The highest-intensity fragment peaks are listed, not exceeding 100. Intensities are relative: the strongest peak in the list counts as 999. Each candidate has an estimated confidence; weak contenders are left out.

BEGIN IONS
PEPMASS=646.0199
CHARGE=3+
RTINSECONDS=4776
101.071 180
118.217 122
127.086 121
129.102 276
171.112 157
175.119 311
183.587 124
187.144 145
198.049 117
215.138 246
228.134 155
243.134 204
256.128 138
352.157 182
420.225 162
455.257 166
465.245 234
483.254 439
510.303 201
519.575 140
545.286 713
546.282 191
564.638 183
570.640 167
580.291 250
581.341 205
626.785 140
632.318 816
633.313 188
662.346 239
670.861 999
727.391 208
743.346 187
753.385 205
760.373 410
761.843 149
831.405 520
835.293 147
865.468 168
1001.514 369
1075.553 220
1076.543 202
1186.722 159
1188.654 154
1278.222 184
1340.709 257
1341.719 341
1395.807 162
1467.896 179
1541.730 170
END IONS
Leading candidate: LGGPSALPK[+114.0429]GLAQSPLC[+57.0215]R
Chance of being right: 0.99
Runners-up: -
Mass error: +1.0 ppm
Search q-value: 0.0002
From protein: Leucine-rich repeat-containing protein 58 (LRRC58, Q96CX6)
Protein's organism: Homo sapiens
Annotation: {"175.119": "y1", "545.286": "y4", "632.318": "y5", "760.373": "y6", "831.405": "y7", "1001.514": "y9", "1340.709": "y11", "670.861": "y11++", "727.391": "y12++", "171.112": "b2", "228.134": "b3", "483.254": "b6", "743.346": "y6-NH3", "662.346": "y11-NH3++", "465.245": "b6-H2O", "455.257": "a6", "256.128": "int PSA", "510.303": "int LPK[+114.0429]G", "581.341": "int PK[+114.0429]GLA", "101.071": "imm. Q", "1341.719": "y11 isotope"}

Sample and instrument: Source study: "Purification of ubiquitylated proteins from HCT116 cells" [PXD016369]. Sample origin: Homo sapiens. The sample was digested using trypsin. Which instrument? Q Exactive.